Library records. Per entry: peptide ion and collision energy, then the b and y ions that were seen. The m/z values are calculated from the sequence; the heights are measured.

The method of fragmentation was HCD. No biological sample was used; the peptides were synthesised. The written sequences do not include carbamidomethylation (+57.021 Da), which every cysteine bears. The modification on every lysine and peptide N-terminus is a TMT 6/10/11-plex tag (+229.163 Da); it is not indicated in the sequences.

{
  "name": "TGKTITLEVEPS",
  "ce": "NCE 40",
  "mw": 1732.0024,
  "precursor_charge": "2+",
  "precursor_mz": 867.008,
  "productMz": [106.050,203.103,331.218,388.239,530.842,587.384,651.905,701.440,745.497,765.961,846.545,959.629,1060.677,1173.761,1302.803,1401.872],
  "height": [7,66,6,2,75,47,100,9,7,4,8,6,8,5,10,1],
  "annotation": ["y1","y2","b1","b2","b6++","b7++","b8++","b9++","b3","b10++","b4","b5","b6","b7","b8","b9"]
}

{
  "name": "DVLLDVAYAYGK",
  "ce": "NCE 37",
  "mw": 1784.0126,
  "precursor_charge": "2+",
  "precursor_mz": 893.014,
  "productMz": [345.197,376.276,433.297,444.266,557.350,596.361,667.398,670.434,785.461,830.461,884.529,901.498,955.566,1000.567,1115.593,1118.630,1189.667,1228.677,1341.762,1352.730,1409.751,1440.830],
  "height": [67,39,43,58,59,40,34,29,100,28,38,34,33,26,22,15,11,14,8,3,3,4],
  "annotation": ["b1","y1","y2","b2","b3","y3","y4","b4","b5","y5","b6","y6","b7","y7","y8","b8","b9","y9","y10","b10","b11","y11"]
}

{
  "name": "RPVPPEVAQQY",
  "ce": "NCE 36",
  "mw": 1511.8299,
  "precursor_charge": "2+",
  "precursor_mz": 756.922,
  "productMz": [182.081,310.140,386.271,388.753,438.198,453.274,483.324,502.808,538.327,582.393,602.356,666.385,679.445,776.498,834.399,905.541,931.452,1004.609,1075.646,1203.705,1331.763],
  "height": [21,11,33,7,2,97,8,68,65,41,70,25,3,2,2,100,19,28,49,33,1],
  "annotation": ["y1","y2","b1","b5++","y3","b6++","b2","b7++","b8++","b3","b9++","b10++","b4","b5","y7","b6","y8","b7","b8","b9","b10"]
}